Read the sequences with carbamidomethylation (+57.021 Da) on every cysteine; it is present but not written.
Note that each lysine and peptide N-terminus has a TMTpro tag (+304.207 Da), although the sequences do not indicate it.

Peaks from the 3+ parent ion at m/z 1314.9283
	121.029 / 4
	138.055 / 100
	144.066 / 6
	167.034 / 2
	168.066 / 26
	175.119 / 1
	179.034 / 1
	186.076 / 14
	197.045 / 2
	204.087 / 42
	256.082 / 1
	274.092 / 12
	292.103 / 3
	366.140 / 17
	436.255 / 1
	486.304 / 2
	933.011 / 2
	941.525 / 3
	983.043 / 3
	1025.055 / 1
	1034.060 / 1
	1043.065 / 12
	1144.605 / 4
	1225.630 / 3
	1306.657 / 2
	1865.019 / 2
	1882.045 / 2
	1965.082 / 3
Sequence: MIENGSLSFLPTLR plus an N-glycan near 2061 Da; its composition is open, 90%
Neutral mass: 3941.763 Da
Peak labels:
	121.029 / 4 "?"
	138.055 / 100 "HexNAc fragment oxonium"
	144.066 / 6 "HexNAc fragment oxonium"
	167.034 / 2 "?"
	168.066 / 26 "HexNAc-2H2O oxonium"
	175.119 / 1 "y1"
	179.034 / 1 "?"
	186.076 / 14 "HexNAc-H2O oxonium"
	197.045 / 2 "?"
	204.087 / 42 "HexNAc oxonium"
	256.082 / 1 "?"
	274.092 / 12 "?"
	292.103 / 3 "?"
	366.140 / 17 "HexHexNAc oxonium"
	436.255 / 1 "b1"
	486.304 / 2 "y4"
	933.011 / 2 "?"
	941.525 / 3 "Y0(2+)"
	983.043 / 3 "?"
	1025.055 / 1 "?"
	1034.060 / 1 "?"
	1043.065 / 12 "Y1(2+)"
	1144.605 / 4 "Y2(2+)"
	1225.630 / 3 "Y3(2+)"
	1306.657 / 2 "Y4(2+)"
	1865.019 / 2 "?"
	1882.045 / 2 "Y0"
	1965.082 / 3 "?"

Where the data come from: The sample under study is from Homo sapiens. Guanidine HCl extracts of valve leaflets; reduction, alkylation, trypsin/LysC digestion, C18 cleanup, TMTpro 16plex labelling, HILIC-Z glycopeptide enrichment into 16 fractions; nanoLC C18 on Orbitrap Ascend with HCD-alt-EThcD. Sample details: material: aortic valve leaflet; extract: guanidine HCl extract, glycopeptide enriched (HILIC-Z); multiplexed groups: control valve, noncalcified and calcified regions of diseased valve, pooled reference. Protease: trypsin. The spectra come from Orbitrap Ascend, and fragmentation was by HCD.